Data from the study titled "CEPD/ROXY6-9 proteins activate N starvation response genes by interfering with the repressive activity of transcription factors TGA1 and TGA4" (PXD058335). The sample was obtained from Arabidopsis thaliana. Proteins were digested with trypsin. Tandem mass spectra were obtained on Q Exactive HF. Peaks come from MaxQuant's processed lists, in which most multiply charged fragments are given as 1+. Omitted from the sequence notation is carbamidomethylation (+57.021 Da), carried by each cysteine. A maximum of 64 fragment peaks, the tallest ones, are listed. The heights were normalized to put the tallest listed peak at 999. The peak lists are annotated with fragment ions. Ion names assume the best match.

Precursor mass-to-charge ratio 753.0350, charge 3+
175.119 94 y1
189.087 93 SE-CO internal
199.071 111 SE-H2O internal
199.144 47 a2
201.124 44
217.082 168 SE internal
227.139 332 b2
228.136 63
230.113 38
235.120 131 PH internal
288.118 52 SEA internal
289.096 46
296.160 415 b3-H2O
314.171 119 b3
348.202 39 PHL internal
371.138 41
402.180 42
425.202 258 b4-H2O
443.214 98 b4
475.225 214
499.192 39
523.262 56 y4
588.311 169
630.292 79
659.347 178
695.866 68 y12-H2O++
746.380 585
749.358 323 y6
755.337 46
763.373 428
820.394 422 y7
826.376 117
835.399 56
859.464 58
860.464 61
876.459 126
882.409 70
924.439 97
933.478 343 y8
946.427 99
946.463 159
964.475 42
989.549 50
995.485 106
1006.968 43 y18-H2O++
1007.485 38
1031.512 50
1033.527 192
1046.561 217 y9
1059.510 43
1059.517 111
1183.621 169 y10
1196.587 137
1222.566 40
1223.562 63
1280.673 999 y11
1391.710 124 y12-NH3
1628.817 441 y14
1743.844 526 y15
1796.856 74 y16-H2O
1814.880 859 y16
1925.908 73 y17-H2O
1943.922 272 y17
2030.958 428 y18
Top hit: (fo)-VVSEADGYQPHLIAPEQGYR, 0.80; else VVS(fo)EADGYQPHLIAPEQGYR, 0.05
The fragments leave the site open.
Protein: Phragmoplastin DRP1C (DRP1C, Q8LF21); Residues: 390-409; Precursor neutral mass: 2256.083 Da